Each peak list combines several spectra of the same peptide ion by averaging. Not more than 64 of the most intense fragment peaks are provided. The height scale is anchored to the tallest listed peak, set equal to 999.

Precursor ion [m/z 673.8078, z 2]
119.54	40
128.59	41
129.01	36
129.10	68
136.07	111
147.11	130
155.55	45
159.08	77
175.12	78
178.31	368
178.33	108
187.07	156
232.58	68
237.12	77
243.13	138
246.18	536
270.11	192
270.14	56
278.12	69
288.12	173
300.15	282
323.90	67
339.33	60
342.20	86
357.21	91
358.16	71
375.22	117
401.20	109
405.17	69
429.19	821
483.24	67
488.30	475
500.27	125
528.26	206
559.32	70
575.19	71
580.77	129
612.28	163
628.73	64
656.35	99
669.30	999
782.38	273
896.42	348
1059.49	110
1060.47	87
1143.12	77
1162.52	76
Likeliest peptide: GETYNIGGHNER
Probability correct: 99%
PTMs: none; Monoisotopic mass: 1345.6011 Da; Species: Escherichia coli
Ion assignments:
136.07	imm(Y)
159.08	a2
175.12	y1
187.07	b2
270.11	b3-H2O
288.12	b3
580.77	y10^2
612.28	y5
669.30	y6
782.38	y7
896.42	y8
1059.49	y9

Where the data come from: The sample was prepared from Escherichia coli. MS2 fragmentation method: HCD.